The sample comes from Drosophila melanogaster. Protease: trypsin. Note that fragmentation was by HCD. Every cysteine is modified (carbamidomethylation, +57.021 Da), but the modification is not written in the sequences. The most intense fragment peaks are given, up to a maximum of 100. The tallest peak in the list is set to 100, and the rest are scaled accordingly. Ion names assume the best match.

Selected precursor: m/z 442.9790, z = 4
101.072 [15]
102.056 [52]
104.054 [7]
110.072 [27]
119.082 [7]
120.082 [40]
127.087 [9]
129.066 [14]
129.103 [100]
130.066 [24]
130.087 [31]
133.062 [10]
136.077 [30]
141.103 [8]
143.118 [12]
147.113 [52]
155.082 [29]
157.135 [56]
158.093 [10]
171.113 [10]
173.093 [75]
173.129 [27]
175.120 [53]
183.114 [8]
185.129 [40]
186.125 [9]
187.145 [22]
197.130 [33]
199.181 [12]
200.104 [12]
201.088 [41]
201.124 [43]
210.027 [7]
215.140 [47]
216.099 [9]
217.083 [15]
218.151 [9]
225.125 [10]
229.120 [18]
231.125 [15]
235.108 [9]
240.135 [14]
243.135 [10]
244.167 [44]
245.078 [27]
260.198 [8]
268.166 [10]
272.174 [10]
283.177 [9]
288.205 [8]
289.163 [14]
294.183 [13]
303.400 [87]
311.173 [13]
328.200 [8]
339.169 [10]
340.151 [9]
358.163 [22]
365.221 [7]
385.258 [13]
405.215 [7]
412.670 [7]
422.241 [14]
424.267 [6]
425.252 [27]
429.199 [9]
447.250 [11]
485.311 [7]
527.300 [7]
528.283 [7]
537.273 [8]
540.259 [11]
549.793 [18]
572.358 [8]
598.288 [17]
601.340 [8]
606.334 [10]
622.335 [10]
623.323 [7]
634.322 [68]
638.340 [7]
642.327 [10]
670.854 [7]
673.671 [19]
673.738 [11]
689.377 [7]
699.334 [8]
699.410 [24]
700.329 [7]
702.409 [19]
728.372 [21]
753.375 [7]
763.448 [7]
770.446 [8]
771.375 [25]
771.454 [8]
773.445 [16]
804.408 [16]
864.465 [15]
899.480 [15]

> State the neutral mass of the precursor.
The value is 1767.887 Da, the product of (m/z − 1.00728) and 4.

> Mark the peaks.
immonium Q (101.072), immonium E (102.056), immonium H (110.072), immonium F (120.082), y1-H2O+ (129.103), y1-NH3+ (130.087), y1+ (147.113), a2+ (173.093), b2+ (201.088), y2+ (294.183), int. AQK (328.200), int. ELD-H2O (340.151), int. ELD (358.163), y3-NH3+ (405.215), y3+ (422.241), b4+ (429.199), y4+ (537.273), y9++ (549.793), y10++ (606.334), y5+ (634.322), y11++ (670.854), y12++ (728.372), y6-H2O+ (753.375), y6+ (771.375), y7+ (899.480)

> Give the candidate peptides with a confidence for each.
1. AELDELAQKHPDQFK | 0.99

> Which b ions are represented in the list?
b2 and b4.

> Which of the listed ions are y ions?
y1, y2, y3, y4, y5, y6, y7, y9, y10, y11 and y12.

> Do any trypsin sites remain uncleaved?
1 in total, after K9.